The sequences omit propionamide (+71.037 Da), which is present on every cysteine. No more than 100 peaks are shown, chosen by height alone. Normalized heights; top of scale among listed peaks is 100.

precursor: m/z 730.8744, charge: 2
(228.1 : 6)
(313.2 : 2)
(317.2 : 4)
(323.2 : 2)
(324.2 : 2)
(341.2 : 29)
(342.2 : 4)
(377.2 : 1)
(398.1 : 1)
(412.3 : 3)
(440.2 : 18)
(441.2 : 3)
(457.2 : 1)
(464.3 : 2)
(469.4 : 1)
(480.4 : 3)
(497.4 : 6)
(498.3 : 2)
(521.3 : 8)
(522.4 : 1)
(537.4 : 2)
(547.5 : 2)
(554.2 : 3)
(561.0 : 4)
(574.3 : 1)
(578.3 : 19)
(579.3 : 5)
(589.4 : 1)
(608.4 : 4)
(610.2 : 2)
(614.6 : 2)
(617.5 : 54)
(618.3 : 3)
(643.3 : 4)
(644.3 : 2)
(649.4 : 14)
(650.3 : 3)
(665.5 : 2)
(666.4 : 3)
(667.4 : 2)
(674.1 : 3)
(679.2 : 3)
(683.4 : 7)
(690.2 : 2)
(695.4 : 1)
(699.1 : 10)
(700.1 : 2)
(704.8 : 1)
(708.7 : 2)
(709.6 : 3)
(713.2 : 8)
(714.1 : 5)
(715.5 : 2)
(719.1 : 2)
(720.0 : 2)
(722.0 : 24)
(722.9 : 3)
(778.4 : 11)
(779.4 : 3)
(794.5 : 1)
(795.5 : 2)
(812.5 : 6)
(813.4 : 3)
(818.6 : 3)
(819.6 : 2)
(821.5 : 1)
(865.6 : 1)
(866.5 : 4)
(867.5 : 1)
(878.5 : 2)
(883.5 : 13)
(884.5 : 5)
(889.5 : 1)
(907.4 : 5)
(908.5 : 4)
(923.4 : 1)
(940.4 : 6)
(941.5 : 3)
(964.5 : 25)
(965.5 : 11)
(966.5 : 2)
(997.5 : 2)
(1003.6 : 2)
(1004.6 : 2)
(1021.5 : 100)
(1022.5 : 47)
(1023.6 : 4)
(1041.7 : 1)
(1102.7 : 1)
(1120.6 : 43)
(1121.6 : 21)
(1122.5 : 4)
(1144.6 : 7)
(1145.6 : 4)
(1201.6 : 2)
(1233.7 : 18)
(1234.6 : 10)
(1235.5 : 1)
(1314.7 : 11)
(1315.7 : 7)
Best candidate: NILVGGEEAGGM[+15.9949]GLK
ID confidence: almost certain
Formula: C61H105N17O22S
Error: +0.1 ppm
Residues whose order the peaks leave open: N1-I2, G13-L14
Peaks accounted for:
228.1 → b2
317.2 → y3
323.2 → b3-H2O
341.2 → b3
412.3 → a4
440.2 → b4
441.2 → b4 isotope
464.3 → y4
480.4 → b5-NH3
497.4 → b5
498.3 → b5 isotope
521.3 → y5
522.4 → y5 isotope
554.2 → b6
561.0 → y12^2
578.3 → y6
579.3 → y6 isotope
617.5 → y13^2
649.4 → y7
650.3 → y7 isotope
666.4 → b7-NH3
667.4 → b7-NH3 isotope
683.4 → b7
722.0 → precursor-H2O^2
778.4 → y8
779.4 → y8 isotope
812.5 → b8
813.4 → b8 isotope
866.5 → b9-NH3
867.5 → b9-NH3 isotope
883.5 → b9
884.5 → b9 isotope
907.4 → y9
908.5 → y9 isotope
940.4 → b10
941.5 → b10 isotope
964.5 → y10
965.5 → y10 isotope
1003.6 → y11-H2O
1021.5 → y11
1022.5 → y11 isotope
1120.6 → y12
1121.6 → y12 isotope
1144.6 → b12
1145.6 → b12 isotope
1233.7 → y13
1234.6 → y13 isotope
1314.7 → b14
1315.7 → b14 isotope

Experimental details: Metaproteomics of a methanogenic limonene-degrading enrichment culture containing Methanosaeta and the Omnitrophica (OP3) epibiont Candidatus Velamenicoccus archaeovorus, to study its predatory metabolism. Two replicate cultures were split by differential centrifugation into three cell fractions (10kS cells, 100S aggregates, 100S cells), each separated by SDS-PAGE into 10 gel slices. Digestion of the proteins employed trypsin. The spectra come from LTQ Orbitrap Velos, and fragmentation was by CID. Fragment tolerance: 0.5 m/z.